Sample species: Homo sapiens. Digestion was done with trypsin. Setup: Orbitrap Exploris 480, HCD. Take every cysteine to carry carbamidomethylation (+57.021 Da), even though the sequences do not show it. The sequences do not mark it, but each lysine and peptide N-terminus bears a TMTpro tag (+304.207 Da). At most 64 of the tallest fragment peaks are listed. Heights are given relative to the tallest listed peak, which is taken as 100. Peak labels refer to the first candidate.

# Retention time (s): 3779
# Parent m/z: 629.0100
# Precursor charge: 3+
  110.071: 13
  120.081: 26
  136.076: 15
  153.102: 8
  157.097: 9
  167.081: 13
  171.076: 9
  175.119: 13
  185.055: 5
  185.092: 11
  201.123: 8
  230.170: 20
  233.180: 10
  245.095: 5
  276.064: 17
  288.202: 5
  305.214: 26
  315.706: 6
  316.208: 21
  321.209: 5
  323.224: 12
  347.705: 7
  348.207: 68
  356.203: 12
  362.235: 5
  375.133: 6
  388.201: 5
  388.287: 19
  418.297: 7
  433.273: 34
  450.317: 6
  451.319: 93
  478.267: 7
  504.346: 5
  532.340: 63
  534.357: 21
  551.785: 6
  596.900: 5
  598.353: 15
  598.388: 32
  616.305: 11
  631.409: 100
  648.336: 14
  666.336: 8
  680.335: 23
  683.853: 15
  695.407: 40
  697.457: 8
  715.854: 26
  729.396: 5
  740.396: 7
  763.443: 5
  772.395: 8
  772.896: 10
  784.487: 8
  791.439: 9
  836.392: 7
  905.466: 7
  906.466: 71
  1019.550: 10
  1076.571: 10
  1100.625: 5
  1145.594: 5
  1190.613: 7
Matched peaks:
* 631.409 = b3+
* 451.319 = y1+
* 906.466 = b5+
* 348.207 = y3++
* 532.340 = b2+
* 695.407 = y3+
* 433.273 = b1+
* 305.214 = cleaved tag
* 316.208 = y3-CH4SO++
* 534.357 = y2-CH4SO+
* 276.064 = internal CD
* 598.353 = y2+
* 1076.571 = b7+
* 1019.550 = b6+
* 791.439 = b4+
* 1190.613 = b8+
* 375.133 = internal VCD
* 245.095 = internal PM[Oxidation]
* 504.346 = a2+
* 763.443 = a4+
Leading candidate: QVVCDLGNPM[Oxidation]K
Estimated probability: 0.99
Other possibilities: none close
Mass error: -0.7 ppm
Share of listed intensity explained: 57%
Bond coverage: 10 of 10
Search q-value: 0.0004
From protein: Integrin alpha-V (ITGAV, P06756)
Position in protein: 708-718
Protein's organism: Homo sapiens
Order taken from the database: none